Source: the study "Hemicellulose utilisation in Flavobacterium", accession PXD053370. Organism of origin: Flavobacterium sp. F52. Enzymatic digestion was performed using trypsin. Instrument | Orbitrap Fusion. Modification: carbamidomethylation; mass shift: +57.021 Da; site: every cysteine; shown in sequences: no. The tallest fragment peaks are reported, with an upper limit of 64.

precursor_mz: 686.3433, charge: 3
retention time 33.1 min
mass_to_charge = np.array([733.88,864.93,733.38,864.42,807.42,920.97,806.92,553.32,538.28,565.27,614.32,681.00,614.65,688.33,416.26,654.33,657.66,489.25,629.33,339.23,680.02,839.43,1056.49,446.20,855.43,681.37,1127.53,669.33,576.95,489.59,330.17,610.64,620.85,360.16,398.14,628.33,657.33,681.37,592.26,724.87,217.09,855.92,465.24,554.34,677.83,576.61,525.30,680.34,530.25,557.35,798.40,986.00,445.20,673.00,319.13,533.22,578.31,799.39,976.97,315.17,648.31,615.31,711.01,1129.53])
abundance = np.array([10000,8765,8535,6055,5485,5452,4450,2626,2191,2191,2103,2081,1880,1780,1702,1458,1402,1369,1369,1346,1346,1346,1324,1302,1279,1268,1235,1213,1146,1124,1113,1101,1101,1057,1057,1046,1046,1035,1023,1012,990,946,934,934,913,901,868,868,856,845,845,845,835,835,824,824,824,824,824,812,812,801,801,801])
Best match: SELDFPLKADMEQHIQR
Probability: 0.99
Elemental formula: C89H141N25O29S | Explained intensity: 64% | Backbone bonds with an ion: 11 of 16 | Observed mass: 2056.008 Da
Peak labels:
y12 2+ isotope	733.88
y14 2+ isotope	864.93
y12 2+	733.38
y14 2+	864.42
y13 2+ isotope	807.42
y15 2+	920.97
y13 2+	806.92
y4	553.32
y15 3+	614.32
y3	416.26
y16 3+ isotope	657.66
y8	1056.49
y14-H2O 2+	855.43
y9	1127.53
b3	330.17
int(DFP)	360.16
y10 2+	628.33
y16 3+	657.33
y5	681.37
b5	592.26
y12-NH3 2+	724.87
y14-NH3 2+	855.92
int(PLKAD)	525.30
parent-H2O 3+	680.34
y13-NH3 2+	798.40
b4	445.20
y16-NH3 2+	976.97
int(KAD)	315.17